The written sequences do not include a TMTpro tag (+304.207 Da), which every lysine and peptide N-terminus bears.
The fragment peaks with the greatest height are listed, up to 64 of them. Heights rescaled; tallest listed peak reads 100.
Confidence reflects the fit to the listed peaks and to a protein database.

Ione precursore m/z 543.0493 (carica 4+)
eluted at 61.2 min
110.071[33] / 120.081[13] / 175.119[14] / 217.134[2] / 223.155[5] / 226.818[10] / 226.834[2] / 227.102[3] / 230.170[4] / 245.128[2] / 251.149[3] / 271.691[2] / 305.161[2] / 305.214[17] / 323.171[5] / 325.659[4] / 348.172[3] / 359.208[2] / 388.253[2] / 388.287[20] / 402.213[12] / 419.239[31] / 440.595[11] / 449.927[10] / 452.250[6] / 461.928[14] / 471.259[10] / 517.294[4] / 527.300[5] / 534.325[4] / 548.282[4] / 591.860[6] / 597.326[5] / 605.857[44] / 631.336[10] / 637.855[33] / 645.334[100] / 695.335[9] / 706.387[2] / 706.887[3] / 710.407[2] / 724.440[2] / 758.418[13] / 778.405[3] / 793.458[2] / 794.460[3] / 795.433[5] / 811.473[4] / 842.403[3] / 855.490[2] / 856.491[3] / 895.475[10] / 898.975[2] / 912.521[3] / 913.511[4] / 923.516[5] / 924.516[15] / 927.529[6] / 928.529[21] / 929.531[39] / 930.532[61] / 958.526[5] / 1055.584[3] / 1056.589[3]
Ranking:
  M[Oxidation]ENFKHLPEPFR (0.99)
Modified residues: oxidation on M1
Monoisotopic mass: 2168.1698 Da
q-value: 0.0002
Measured neutral mass: 2168.168 Da
Interpreted peaks: y5 at 645.334, b5^2 at 637.855, imm H at 110.071, y3 at 419.239, tag ion at 305.214, y1 at 175.119, y6 at 758.418, imm F at 120.081, y3-NH3 at 402.213, y7 at 895.475, b3-CH4SO at 631.336, b6^3 at 471.259, b3 at 695.335, b1 at 452.250, y5^2 at 323.171, HL-CO internal at 223.155, y4 at 548.282, b2-CH4SO at 517.294, HL internal at 251.149, PE internal at 227.102, b4-CH4SO at 778.405, b6^2 iso1 at 706.887, b4 at 842.403, b6^2 at 706.387, PF internal at 245.128, PF-CO internal at 217.134, y2-NH3 at 305.161

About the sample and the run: Enzyme used for proteolysis: trypsin. Instrument = Orbitrap Fusion Lumos.